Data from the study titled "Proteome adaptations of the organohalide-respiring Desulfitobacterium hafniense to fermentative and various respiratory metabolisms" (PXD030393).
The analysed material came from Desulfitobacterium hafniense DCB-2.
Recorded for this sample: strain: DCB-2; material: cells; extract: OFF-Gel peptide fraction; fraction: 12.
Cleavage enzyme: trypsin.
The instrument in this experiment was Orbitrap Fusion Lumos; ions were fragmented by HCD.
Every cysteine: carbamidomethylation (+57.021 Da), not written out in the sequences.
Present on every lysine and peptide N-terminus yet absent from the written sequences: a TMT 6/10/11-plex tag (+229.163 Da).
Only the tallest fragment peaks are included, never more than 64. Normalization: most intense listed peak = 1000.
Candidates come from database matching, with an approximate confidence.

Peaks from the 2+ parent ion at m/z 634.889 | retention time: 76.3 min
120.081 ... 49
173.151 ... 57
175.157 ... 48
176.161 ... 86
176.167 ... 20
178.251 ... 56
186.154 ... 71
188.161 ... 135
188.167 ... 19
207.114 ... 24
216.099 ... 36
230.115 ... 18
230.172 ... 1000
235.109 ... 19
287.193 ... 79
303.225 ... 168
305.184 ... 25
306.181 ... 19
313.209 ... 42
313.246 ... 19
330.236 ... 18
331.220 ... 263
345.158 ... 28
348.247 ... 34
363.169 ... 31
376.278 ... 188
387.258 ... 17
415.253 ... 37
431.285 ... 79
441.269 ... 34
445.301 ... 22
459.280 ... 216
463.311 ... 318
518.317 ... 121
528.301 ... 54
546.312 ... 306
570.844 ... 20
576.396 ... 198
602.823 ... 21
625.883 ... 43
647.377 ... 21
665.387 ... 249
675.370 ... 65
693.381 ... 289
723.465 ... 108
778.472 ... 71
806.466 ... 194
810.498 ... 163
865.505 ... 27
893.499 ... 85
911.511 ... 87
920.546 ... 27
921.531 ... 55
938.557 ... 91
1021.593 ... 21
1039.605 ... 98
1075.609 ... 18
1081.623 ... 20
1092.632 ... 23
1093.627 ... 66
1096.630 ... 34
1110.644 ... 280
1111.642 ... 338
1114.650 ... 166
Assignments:
120.081,immonium F
207.114,SF-CO internal
216.099,QS internal
230.172,intact tag
235.109,SF internal
303.225,a1
331.220,b1
345.158,QSF-H2O internal
363.169,QSF internal
376.278,y1
431.285,a2
441.269,b2-H2O
445.301,y2-H2O
459.280,b2
463.311,y2
518.317,a3
528.301,b3-H2O
546.312,b3
576.396,y3
625.883,prec-H2O²⁺
665.387,a4
675.370,b4-H2O
693.381,b4
723.465,y4
778.472,a5
806.466,b5
810.498,y5
865.505,a6
893.499,b6
920.546,y6-H2O
921.531,y6-NH3
938.557,y6
Possible peptides: {"TQSFLSK": 0.99}
PTMs: only the fixed ones
Monoisotopic mass: 1267.7542 Da
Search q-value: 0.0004
From protein: ABC transporter related (Dhaf_4750, B8FYZ3)
Position in protein: 231-237
Observed mass: 1267.763 Da
Order taken from the database: none